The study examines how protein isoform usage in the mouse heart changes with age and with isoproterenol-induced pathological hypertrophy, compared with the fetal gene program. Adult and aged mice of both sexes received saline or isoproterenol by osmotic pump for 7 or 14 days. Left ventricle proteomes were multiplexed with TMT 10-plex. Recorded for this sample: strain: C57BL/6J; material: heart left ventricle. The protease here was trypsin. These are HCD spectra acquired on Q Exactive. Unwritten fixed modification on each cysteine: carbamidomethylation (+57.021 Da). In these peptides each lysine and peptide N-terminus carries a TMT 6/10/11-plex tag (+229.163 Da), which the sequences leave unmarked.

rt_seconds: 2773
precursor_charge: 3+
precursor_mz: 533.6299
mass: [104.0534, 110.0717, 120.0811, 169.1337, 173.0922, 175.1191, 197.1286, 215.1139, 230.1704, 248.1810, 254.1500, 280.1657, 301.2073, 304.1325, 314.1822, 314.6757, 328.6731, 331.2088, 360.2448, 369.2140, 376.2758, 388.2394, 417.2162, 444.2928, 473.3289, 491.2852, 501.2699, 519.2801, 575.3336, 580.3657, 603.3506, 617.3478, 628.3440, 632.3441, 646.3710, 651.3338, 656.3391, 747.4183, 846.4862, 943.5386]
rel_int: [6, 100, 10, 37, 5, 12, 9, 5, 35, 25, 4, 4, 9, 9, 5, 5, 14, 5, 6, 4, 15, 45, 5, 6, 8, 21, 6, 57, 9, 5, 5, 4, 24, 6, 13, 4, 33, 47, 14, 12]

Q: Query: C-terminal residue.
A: Arginine, symbol R.

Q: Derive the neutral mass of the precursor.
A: (m/z − 1.00728) × 3 = 1597.868 Da.

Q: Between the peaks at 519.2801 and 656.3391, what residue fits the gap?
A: Here the gap is 137.0590, a match for histidine (H) with its residue mass of 137.0589.

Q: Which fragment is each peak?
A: y1 +R = 175.12, y3 +VG = 331.21, y4 +L = 444.29, y5 +M = 575.33, y6 +A = 646.37, y7 +T = 747.42, y8 +V = 846.49, y9 +P = 943.54, b1 +A = 301.21, b2 +S = 388.24, b3 +M = 519.28, b4 +H = 656.34, b4++ = 328.67, y2-NH3 = 215.11, y3-NH3 = 314.18, b3-H2O = 501.27, a2 = 360.24, a3 = 491.29, a4 = 628.34, internal PV-CO = 169.13, internal TA = 173.09, internal PV = 197.13, internal TAM = 304.13, internal PVTA = 369.21, internal TAML = 417.22, imm M = 104.05, imm H = 110.07, tag ion = 230.17

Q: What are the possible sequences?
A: ASMHPVTAMLVGR (99%)

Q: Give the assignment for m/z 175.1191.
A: m/z: 175.1191 | Ion: y1 | Description: the last residue (R), charge 1+